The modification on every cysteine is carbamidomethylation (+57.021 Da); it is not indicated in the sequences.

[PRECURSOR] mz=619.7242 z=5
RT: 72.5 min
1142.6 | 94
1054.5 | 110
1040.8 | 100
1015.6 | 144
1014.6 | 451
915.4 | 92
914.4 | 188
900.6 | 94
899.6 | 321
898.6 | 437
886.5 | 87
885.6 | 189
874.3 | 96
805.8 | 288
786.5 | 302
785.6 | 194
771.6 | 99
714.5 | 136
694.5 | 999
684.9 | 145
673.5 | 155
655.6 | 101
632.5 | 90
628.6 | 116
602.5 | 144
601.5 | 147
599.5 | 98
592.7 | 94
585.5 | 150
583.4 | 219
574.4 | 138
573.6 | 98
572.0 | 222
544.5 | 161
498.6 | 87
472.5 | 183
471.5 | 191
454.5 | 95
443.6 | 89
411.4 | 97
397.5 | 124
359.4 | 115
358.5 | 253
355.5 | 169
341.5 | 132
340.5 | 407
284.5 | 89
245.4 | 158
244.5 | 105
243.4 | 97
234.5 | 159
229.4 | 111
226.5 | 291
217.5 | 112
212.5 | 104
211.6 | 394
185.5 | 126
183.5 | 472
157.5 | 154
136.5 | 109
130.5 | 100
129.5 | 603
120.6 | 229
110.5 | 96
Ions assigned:
805.8	b15 2+
585.5	y5
601.5	y11 2+
684.9	b12 2+
628.6	b11 2+
1040.8	b19 2+
771.6	y7
874.3	b16 2+
Call: SDRIDRDVINALIAGHFADPFSVLGMHK
P(correct): 0.90
PTMs: none; Molecular formula: C137H216N40O40S; Monoisotopic mass: 3093.5818 Da; Cleavages seen: 8 of 27; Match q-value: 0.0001

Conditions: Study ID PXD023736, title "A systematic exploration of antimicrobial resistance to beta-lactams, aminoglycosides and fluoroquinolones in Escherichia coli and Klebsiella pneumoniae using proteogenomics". The sample analysed here came from Escherichia coli. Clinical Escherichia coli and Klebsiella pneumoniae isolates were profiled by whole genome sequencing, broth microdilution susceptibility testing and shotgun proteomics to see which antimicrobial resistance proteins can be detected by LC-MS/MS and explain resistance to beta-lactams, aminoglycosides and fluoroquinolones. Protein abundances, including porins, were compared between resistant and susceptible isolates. The sample: material: cell pellet; medium: Mueller-Hinton II broth; time: overnight culture. The enzyme used for digestion was trypsin. Instrument used: Orbitrap Fusion Lumos. Fragmentation used: HCD. Low-resolution MS/MS; allow 0.5 m/z on fragment masses.